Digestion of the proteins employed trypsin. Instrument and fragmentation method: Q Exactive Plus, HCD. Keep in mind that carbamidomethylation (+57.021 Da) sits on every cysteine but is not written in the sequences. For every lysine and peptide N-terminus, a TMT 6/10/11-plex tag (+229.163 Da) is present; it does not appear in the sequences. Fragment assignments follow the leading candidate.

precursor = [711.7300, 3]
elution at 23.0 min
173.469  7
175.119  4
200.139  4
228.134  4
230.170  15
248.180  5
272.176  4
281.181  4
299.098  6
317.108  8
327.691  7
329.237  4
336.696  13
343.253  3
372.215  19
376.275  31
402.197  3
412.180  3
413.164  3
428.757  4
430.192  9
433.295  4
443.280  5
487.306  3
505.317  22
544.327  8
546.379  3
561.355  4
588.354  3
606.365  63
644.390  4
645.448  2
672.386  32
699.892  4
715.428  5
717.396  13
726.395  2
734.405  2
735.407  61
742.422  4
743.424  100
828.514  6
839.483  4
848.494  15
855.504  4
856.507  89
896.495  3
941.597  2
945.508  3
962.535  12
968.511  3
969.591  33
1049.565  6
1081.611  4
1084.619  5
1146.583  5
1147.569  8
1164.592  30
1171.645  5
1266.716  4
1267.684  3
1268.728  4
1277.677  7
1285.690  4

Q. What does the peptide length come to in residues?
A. 15 residues long.

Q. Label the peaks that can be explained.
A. [(376.275, "y1 +K"), (505.317, "y2 +E"), (606.365, "y3 +T"), (735.407, "y4 +E"), (848.494, "y5 +L"), (962.535, "y6 +N"), (1049.565, "y7 +S"), (1164.592, "y8 +N[+0.9840]"), (1277.677, "y9 +I"), (329.237, "b1 +V"), (443.280, "b2 +N"), (544.327, "b3 +T"), (672.386, "b4 +Q"), (743.424, "b5 +A"), (856.507, "b6 +L"), (969.591, "b7 +I"), (1084.619, "b8 +N[+0.9840]"), (1171.645, "b9 +S"), (1285.690, "b10 +N"), (487.306, "y2-H2O"), (588.354, "y3-H2O"), (717.396, "y4-H2O"), (945.508, "y6-NH3"), (1146.583, "y8-H2O"), (1147.569, "y8-NH3"), (726.395, "b5-NH3"), (839.483, "b6-NH3"), (1267.684, "b10-H2O"), (644.390, "a4"), (715.428, "a5"), (828.514, "a6"), (941.597, "a7"), (200.139, "NL-CO internal"), (228.134, "NL internal"), (299.098, "N[+0.9840]SN-H2O internal"), (317.108, "N[+0.9840]SN internal"), (430.192, "IN[+0.9840]SN internal"), (230.170, "intact tag")]

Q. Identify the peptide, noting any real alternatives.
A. VNTQALIN[+0.9840]SNLETEK 99%